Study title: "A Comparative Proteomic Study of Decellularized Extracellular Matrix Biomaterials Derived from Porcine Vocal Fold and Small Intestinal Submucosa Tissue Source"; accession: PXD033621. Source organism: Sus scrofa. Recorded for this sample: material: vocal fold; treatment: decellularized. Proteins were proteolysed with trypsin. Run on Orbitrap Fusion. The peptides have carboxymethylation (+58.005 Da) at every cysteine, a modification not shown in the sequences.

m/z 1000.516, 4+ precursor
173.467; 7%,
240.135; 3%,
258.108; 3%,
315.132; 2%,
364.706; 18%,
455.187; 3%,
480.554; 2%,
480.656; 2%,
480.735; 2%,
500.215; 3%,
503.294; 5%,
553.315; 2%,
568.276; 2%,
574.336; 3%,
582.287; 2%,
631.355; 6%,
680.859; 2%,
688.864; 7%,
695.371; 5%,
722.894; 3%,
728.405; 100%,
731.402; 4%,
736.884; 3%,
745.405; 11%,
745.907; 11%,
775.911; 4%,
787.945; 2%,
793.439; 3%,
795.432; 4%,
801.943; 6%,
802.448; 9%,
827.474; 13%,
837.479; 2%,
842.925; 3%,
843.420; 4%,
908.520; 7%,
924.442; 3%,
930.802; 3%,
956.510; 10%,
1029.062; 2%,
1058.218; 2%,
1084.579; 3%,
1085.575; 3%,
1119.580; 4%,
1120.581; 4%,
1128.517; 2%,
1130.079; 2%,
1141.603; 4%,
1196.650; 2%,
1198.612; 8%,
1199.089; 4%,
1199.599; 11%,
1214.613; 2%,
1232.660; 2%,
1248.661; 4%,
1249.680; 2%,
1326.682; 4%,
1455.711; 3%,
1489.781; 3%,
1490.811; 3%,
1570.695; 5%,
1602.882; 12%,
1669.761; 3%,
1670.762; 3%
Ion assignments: 503.294 -> y5, 574.336 -> y6, 631.355 -> y7, 728.405 -> y8, 364.706 -> y8++, 827.474 -> y9, 956.510 -> y10, 1084.579 -> y11, 1141.603 -> y12, 1198.612 -> y13, 1326.682 -> y15, 1455.711 -> y16, 1199.089 -> y25++, 837.479 -> b7, 908.520 -> b8, 1120.581 -> b10, 1248.661 -> b11, 688.864 -> b12++, 1489.781 -> b13, 745.405 -> b13++, 1602.882 -> b14, 801.943 -> b14++, 1085.575 -> b19++, 736.884 -> b13-NH3++, 793.439 -> b14-NH3++, 1214.613 -> b22-NH3++, 258.108 -> QE internal, 315.132 -> GQE internal, 455.187 -> PNQD internal, 568.276 -> PNQDL internal, 582.287 -> PDQQL internal, 695.371 -> PDQQLL internal, 745.907 -> b13++ iso1, 802.448 -> b14++ iso1, 1199.599 -> y25++ iso1
Suggested sequence: LIEKPQQAPDQQLLPNQDLSSTVEGAGGQEVPGAGALSR (confidence 0.99)
Bonds covered: 19 of 38
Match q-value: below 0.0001
Neutral mass: 3998.035 Da